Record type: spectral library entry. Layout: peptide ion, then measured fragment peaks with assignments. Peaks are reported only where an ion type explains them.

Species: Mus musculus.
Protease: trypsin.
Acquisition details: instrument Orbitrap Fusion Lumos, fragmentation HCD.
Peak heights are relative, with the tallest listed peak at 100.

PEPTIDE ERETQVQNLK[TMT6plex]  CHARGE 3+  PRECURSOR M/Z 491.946
```text
200.139 (5) "int(QV-CO)"
228.134 (4) "int(QV)"
230.170 (33) "tag ion"
269.125 (7) "b2-NH3+"
286.151 (6) "b2+"
313.648 (4) "b5-H2O++"
376.276 (100) "y1+"
387.199 (3) "a3+"
415.194 (5) "b3+"
488.246 (4) "a4+"
489.360 (39) "y2+"
498.231 (13) "b4-H2O+"
515.257 (11) "int(RETQ)"
516.241 (13) "b4+"
586.376 (12) "y3-NH3+"
603.403 (54) "y3+"
616.305 (23) "a5+"
626.289 (9) "b5-H2O+"
644.300 (69) "b5+"
714.436 (20) "y4-NH3+"
715.373 (37) "a6+"
731.461 (10) "y4+"
743.369 (18) "b6+"
843.432 (3) "a7+"
871.427 (4) "b7+"
957.477 (3) "a8+"
985.469 (7) "b8+"
```
Estimated probability: 0.99

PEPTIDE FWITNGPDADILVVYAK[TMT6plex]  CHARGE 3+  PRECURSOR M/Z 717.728
```text
120.081 (9) "imm F"
136.075 (15) "imm Y"
159.091 (3) "imm W"
213.087 (3) "int(PD)"
230.170 (18) "tag ion"
306.160 (13) "a2+"
334.155 (28) "b2+"
376.276 (52) "y1+"
399.151 (10) "int(PDAD)"
447.239 (5) "b3+"
447.313 (67) "y2+"
530.277 (2) "b4-H2O+"
548.287 (4) "b4+"
610.376 (100) "y3+"
662.329 (4) "b5+"
702.324 (6) "b6-NH3+"
709.444 (54) "y4+"
719.350 (6) "b6+"
808.513 (23) "y5+"
914.400 (3) "b8-NH3+"
921.596 (7) "y6+"
931.428 (3) "b8+"
985.443 (3) "b9-NH3+"
1099.484 (4) "b10-H2O+"
1100.469 (8) "b10-NH3+"
1117.494 (28) "b10+"
1212.569 (3) "b11-H2O+"
1213.556 (5) "b11-NH3+"
1230.579 (8) "b11+"
```
Estimated probability: 0.99

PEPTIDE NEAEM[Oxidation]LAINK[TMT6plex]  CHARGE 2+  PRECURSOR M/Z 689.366
```text
201.087 (6) "int(EA)"
216.098 (14) "a2+"
226.082 (10) "b2-H2O+"
227.066 (4) "b2-NH3+"
230.170 (29) "tag ion"
233.132 (5) "int(M[Oxidation]L-CO)"
244.093 (40) "b2+"
259.075 (8) "int(EM[Oxidation]-H2O)"
261.127 (6) "int(M[Oxidation]L)"
277.085 (13) "int(EM[Oxidation])"
297.119 (5) "b3-H2O+"
298.103 (7) "b3-NH3+"
315.130 (26) "b3+"
330.112 (5) "int(AEM[Oxidation]-H2O)"
332.164 (5) "int(M[Oxidation]LA)"
348.122 (14) "int(AEM[Oxidation])"
372.159 (7) "int(EM[Oxidation]L-H2O)"
376.276 (33) "y1+"
390.170 (3) "int(EM[Oxidation]L)"
427.146 (4) "b4-NH3+"
444.173 (12) "b4+"
461.207 (4) "int(AEM[Oxidation]L)"
473.292 (11) "y2-NH3+"
490.319 (88) "y2+"
586.376 (4) "y3-NH3+"
591.208 (6) "b5+"
603.403 (79) "y3+"
640.293 (3) "b6-CH4SO+"
657.413 (4) "y4-NH3+"
674.439 (100) "y4+"
711.331 (3) "b7-CH4SO+"
770.497 (3) "y5-NH3+"
787.523 (44) "y5+"
870.560 (26) "y6-CH4SO+"
934.558 (6) "y6+"
999.602 (16) "y7-CH4SO+"
1063.601 (3) "y7+"
1070.639 (8) "y8-CH4SO+"
```
Estimated probability: 0.99

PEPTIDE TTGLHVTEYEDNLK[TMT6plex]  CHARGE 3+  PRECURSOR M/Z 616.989
```text
136.076 (48) "imm Y"
175.108 (10) "a2+"
203.103 (5) "b2+"
209.140 (4) "int(HV-CO)"
230.077 (5) "int(DN)"
230.170 (24) "tag ion"
237.135 (8) "int(HV)"
242.113 (3) "b3-H2O+"
265.118 (4) "int(EY-CO)"
293.113 (4) "int(EY)"
308.172 (11) "int(GLH)"
376.276 (100) "y1+"
407.240 (4) "int(GLHV)"
409.220 (3) "int(TGLH)"
467.224 (4) "int(HVTE)"
482.272 (11) "a5+"
489.360 (28) "y2+"
492.256 (6) "b5-H2O+"
510.267 (18) "b5+"
581.340 (7) "a6+"
586.376 (8) "y3-NH3+"
591.324 (4) "b6-H2O+"
603.402 (16) "y3+"
609.335 (18) "b6+"
692.372 (6) "b7-H2O+"
701.402 (13) "y4-NH3+"
710.382 (8) "b7+"
718.429 (12) "y4+"
811.431 (3) "a8+"
821.414 (9) "b8-H2O+"
829.459 (2) "y5-H2O+"
830.448 (8) "y5-NH3+"
839.424 (16) "b8+"
847.469 (3) "y5+"
1002.487 (6) "b9+"
1003.489 (7) "b9+ isotope"
1223.600 (2) "y8-NH3+"
```
Estimated probability: 0.99

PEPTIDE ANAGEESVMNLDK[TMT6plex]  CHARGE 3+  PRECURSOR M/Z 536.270
```text
169.061 (9) "b2-NH3+"
186.087 (21) "b2+"
187.071 (7) "int(GE)"
230.170 (45) "tag ion"
246.091 (9) "int(MN)"
257.124 (5) "b3+"
258.109 (5) "int(AGE)"
259.093 (4) "int(EE)"
294.181 (3) "y3-NH3++"
297.120 (6) "b4-NH3+"
316.114 (4) "int(GEE)"
376.276 (99) "y1+"
387.151 (4) "int(AGEE)"
426.163 (5) "b5-NH3+"
473.292 (4) "y2-H2O+"
491.303 (100) "y2+"
555.204 (3) "b6-NH3+"
604.387 (33) "y3+"
641.253 (4) "b7-H2O+"
642.237 (4) "b7-NH3+"
701.403 (17) "y4-NH3+"
718.430 (34) "y4+"
740.321 (5) "b8-H2O+"
832.443 (14) "y5-NH3+"
849.470 (16) "y5+"
```
Estimated probability: 0.99

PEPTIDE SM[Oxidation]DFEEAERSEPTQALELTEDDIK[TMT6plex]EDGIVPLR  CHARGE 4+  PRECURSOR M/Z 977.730
```text
120.081 (27) "imm F"
171.076 (15) "b2-CH4SO+"
175.119 (26) "y1+"
230.170 (77) "tag ion"
235.075 (22) "b2+"
243.134 (13) "int(LE)"
327.166 (16) "int(PTQ)"
350.101 (40) "b3+"
368.229 (20) "y3-NH3+"
385.256 (30) "y3+"
654.430 (100) "y6+"
684.924 (40) "y10++"
742.438 (57) "y11++"
769.456 (16) "y7+"
799.951 (13) "y12++"
864.474 (26) "y13++"
898.498 (12) "y8+"
914.996 (68) "y14++"
971.539 (73) "y15++"
1027.055 (19) "y16-H2O++"
1036.060 (72) "y16++"
1051.891 (30) "y26+++"
1092.603 (45) "y17++"
1128.124 (36) "y18++"
1137.914 (15) "y28+++"
1186.937 (18) "y29+++"
1225.283 (20) "y30+++"
1263.519 (26) "b11-CH4SO+"
1291.201 (16) "y21++"
1327.511 (41) "b11+"
```
Estimated probability: 0.99